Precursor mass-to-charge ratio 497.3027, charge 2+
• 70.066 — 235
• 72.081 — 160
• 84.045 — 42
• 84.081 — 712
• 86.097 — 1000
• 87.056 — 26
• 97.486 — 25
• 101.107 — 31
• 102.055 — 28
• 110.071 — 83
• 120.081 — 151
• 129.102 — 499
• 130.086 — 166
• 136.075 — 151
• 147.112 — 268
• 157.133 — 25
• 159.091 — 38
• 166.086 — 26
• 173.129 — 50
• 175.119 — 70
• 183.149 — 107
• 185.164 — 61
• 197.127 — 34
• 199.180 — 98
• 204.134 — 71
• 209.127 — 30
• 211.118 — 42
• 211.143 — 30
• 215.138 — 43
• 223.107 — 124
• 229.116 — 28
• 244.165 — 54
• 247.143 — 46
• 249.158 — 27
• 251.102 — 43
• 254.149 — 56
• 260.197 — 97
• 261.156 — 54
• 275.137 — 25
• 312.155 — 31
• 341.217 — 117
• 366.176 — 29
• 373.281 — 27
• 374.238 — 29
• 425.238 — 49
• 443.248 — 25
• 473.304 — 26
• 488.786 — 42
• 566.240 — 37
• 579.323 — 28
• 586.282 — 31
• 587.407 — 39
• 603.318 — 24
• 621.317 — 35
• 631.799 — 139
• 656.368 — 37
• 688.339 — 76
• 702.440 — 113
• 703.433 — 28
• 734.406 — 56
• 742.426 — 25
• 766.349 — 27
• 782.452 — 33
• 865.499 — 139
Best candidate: KYDLTLLK 99%
Modifications: none
Formula: C47H80N10O13
Theoretical neutral mass: 992.5906 Da
Mass error: +0.2 ppm
Share of listed intensity explained: 57%
Cleavages seen: 6 of 7
From protein: Mitotic spindle checkpoint component MAD2 (MAD2, P40958)
Protein's organism: Saccharomyces cerevisiae
Order not shown by the fragments: L4-T5
Peak annotations:
• 70.066 — 235 <?>
• 72.081 — 160 <?>
• 84.045 — 42 <?>
• 84.081 — 712 <immonium K-NH3>
• 86.097 — 1000 <immonium L/I>
• 87.056 — 26 <?>
• 97.486 — 25 <?>
• 101.107 — 31 <a1>
• 102.055 — 28 <?>
• 110.071 — 83 <?>
• 120.081 — 151 <?>
• 129.102 — 499 <y1-H2O>
• 130.086 — 166 <y1-NH3>
• 136.075 — 151 <immonium Y>
• 147.112 — 268 <y1>
• 157.133 — 25 <?>
• 159.091 — 38 <?>
• 166.086 — 26 <?>
• 173.129 — 50 <?>
• 175.119 — 70 <?>
• 183.149 — 107 <?>
• 185.164 — 61 <?>
• 197.127 — 34 <?>
• 199.180 — 98 <?>
• 204.134 — 71 <?>
• 209.127 — 30 <?>
• 211.118 — 42 <?>
• 211.143 — 30 <?>
• 215.138 — 43 <?>
• 223.107 — 124 <?>
• 229.116 — 28 <?>
• 244.165 — 54 <?>
• 247.143 — 46 <?>
• 249.158 — 27 <?>
• 251.102 — 43 <?>
• 254.149 — 56 <?>
• 260.197 — 97 <y2>
• 261.156 — 54 <?>
• 275.137 — 25 <b2-NH3>
• 312.155 — 31 <?>
• 341.217 — 117 <?>
• 366.176 — 29 <?>
• 373.281 — 27 <y3>
• 374.238 — 29 <?>
• 425.238 — 49 <?>
• 443.248 — 25 <internal DLTL>
• 473.304 — 26 <?>
• 488.786 — 42 <precursor-NH3++>
• 566.240 — 37 <?>
• 579.323 — 28 <?>
• 586.282 — 31 <?>
• 587.407 — 39 <y5>
• 603.318 — 24 <b5-H2O>
• 621.317 — 35 <b5>
• 631.799 — 139 <?>
• 656.368 — 37 <?>
• 688.339 — 76 <?>
• 702.440 — 113 <y6>
• 703.433 — 28 <?>
• 734.406 — 56 <b6>
• 742.426 — 25 <?>
• 766.349 — 27 <?>
• 782.452 — 33 <?>
• 865.499 — 139 <y7>

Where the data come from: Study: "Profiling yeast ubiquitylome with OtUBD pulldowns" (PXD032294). Sample from Saccharomyces cerevisiae. Sample conditions: material: whole cell lysate, affinity pulldown eluate; medium: YPD; time: mid-exponential phase. The peptides result from digestion with trypsin. Acquisition was done on Q Exactive.